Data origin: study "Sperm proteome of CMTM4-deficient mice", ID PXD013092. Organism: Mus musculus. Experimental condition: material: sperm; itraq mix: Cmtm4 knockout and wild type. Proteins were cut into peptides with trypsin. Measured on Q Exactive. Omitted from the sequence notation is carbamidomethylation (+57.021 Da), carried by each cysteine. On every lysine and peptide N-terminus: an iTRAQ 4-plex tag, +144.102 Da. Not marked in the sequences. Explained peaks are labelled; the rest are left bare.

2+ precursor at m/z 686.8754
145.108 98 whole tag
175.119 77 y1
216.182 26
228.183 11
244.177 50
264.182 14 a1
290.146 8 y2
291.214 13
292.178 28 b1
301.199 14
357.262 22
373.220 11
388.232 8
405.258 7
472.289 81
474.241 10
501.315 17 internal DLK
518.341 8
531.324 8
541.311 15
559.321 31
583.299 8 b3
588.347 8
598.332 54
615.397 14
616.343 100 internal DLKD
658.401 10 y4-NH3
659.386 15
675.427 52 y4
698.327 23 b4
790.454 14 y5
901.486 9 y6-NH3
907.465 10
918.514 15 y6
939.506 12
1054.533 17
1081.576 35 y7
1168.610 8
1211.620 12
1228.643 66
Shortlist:
1) FYQDLKDR (99%)
Mods: only the fixed ones | Share of listed intensity explained: 49% | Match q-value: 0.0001 | Protein match: Mesencephalic astrocyte-derived neurotrophic factor (Manf, Q9CXI5) | Residues: 37-44 | Taxon: Mus musculus | Observed mass: 1371.736 Da